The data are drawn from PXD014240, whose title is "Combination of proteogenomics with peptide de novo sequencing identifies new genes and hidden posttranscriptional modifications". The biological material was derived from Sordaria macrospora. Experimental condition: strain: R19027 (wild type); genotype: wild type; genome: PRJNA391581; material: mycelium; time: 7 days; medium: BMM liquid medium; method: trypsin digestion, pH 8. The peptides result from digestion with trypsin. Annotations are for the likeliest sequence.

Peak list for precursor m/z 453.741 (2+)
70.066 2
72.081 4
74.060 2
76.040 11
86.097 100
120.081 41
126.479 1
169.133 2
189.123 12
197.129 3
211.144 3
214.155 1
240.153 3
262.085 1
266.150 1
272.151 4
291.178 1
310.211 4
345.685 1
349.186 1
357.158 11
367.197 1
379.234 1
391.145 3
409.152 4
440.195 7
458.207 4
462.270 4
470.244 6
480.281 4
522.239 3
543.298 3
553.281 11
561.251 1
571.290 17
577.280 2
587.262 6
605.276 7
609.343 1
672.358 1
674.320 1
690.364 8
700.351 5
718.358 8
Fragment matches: 76.04 is y1, 189.12 is y2, 211.14 is b2, 310.21 is b3, 470.24 is b4, 571.29 is b5, 718.36 is b6, 553.28 is b5-H2O, 700.35 is b6-H2O, 543.30 is a5, 690.36 is a6, 169.13 is internal PV-CO, 197.13 is internal PV, 262.09 is internal C(+57.02)T, 357.16 is internal PVC(+57.02), 391.15 is internal C(+57.02)TF-H2O, 409.15 is internal C(+57.02)TF, 458.21 is internal PVC(+57.02)T, 522.24 is internal C(+57.02)TFL, 605.28 is internal PVC(+57.02)TF, 70.07 is imm(P), 72.08 is imm(V), 74.06 is imm(T), 86.10 is imm(L/I), 120.08 is imm(F)
Likeliest peptide: LPVC(+57.02)TFLG
Estimated probability: 0.99
Modified residues: carbamidomethylation on C4; Molecular formula: C42H67N9O11S; Monoisotopic mass: 905.4681 Da; Share of listed intensity explained: 86%; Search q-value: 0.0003; Protein: Arginine N-methyltransferase 2 (SMACR_08035, A0A8S8ZNS4); Residues: 427-434; Neutral mass: 905.467 Da; Residues the ladder does not order: L1-P2